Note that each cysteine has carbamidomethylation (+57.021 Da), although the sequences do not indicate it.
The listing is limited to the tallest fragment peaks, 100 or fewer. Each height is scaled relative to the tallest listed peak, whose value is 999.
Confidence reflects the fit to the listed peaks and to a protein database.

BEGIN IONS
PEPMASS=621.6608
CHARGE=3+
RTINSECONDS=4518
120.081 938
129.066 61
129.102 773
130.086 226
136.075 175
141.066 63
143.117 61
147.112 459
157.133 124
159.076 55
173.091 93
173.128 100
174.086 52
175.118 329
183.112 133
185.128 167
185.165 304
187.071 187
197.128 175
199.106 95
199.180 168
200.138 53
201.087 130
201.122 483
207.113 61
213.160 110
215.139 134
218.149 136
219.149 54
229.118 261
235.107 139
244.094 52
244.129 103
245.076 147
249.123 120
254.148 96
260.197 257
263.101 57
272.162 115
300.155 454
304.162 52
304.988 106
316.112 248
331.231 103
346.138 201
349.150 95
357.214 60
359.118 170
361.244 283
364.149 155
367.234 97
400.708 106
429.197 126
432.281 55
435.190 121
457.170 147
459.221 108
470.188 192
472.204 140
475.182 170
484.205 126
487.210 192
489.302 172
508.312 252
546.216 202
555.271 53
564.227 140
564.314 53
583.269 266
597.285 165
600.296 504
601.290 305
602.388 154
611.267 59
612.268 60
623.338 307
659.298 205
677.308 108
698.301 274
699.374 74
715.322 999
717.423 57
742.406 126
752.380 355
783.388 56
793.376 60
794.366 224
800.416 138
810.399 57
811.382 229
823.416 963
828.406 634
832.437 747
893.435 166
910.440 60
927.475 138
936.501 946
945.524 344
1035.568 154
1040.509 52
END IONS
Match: DIKDENIVIAEDFTIK - confident
Modified residues: none | Precursor mass error: -3.6 ppm | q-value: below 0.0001 | Source protein: PAS domain-containing serine/threonine-protein kinase (Pask, Q8CEE6) | Protein positions: 1188-1203 | Taxon: Mus musculus | Measured neutral mass: 1861.961 Da
Matched peaks:
Imm-F	120.081
y1-18	129.102
y1-17	130.086
y1	147.112
int. IA-28	157.133
int. AE-28	173.091
int. IA	185.128
int. IV-28	185.165
int. TI-18	197.128
int. AE	201.087
a2	201.122
int. IV	213.160
int. TI	215.139
b2	229.118
int. DF-28	235.107
int. EN	244.094
int. KD	244.129
int. DE	245.076
int. FT	249.123
y2	260.197
int. DF	263.101
int. AED	316.112
int. DFT-18	346.138
b3	357.214
int. DEN	359.118
y3	361.244
int. DFT	364.149
int. IAED	429.197
int. DENI	472.204
int. KDEN	487.210
y4	508.312
b5-18	583.269
y5	623.338
b6-17	698.301
b6	715.322
y6	752.380
a7	800.416
b7-18	810.399
b7-17	811.382
y7	823.416
b7	828.406
b8	927.475
y8	936.501
y9	1035.568

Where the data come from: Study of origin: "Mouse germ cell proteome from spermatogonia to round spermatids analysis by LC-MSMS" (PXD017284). In terms of species, the sample is from Mus musculus. The sample: material: male germ cells; fraction: fraction 1. Protein digestion was performed with trypsin. Instrument: Q Exactive HF; fragmentation: HCD.